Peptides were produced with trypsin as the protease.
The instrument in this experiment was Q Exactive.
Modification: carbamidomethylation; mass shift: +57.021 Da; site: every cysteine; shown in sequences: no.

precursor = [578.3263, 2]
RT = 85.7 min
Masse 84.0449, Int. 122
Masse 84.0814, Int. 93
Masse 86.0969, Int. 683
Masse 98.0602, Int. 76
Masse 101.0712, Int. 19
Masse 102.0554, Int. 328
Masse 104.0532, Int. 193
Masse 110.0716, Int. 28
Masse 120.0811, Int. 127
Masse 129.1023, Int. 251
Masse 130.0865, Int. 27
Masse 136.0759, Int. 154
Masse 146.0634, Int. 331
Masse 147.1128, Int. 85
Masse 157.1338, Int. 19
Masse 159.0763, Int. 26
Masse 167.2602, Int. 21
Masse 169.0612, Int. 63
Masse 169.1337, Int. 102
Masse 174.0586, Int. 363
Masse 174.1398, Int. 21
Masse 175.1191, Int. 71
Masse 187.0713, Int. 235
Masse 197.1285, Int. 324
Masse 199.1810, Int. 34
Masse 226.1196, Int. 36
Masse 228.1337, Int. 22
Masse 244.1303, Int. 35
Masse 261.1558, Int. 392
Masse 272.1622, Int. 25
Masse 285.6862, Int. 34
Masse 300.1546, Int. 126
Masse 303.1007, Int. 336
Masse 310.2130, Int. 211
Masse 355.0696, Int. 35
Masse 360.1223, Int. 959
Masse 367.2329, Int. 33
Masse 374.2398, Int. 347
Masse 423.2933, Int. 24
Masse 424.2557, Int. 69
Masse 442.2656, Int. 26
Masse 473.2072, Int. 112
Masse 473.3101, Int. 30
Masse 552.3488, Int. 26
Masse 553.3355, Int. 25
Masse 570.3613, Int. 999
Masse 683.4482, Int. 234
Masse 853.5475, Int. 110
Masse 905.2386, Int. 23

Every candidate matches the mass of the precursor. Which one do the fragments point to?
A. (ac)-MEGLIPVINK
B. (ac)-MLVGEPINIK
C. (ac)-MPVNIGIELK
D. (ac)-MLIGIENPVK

Answer A: (ac)-MEGLIPVINK.

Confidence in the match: 99%
Peaks accounted for: 84.0449 (immonium E-18) | 84.0814 (immonium K-17) | 86.0969 (immonium L/I) | 102.0554 (immonium E) | 104.0532 (immonium M) | 129.1023 (y1-18) | 130.0865 (y1-17) | 146.0634 (a1) | 147.1128 (y1) | 159.0763 (internal EG-28) | 169.0612 (internal EG-18) | 169.1337 (internal PV-28) | 174.0586 (b1) | 187.0713 (internal EG) | 197.1285 (internal PV) | 228.1337 (internal IN) | 244.1303 (y2-17) | 261.1558 (y2) | 285.6862 (y5^2) | 300.1546 (internal EGL) | 303.1007 (b2) | 310.2130 (internal IPV) | 360.1223 (b3) | 374.2398 (y3) | 423.2933 (internal LIPV) | 424.2557 (internal PVIN) | 473.2072 (b4) | 473.3101 (y4) | 553.3355 (y5-17) | 570.3613 (y5) | 683.4482 (y6) | 853.5475 (y8)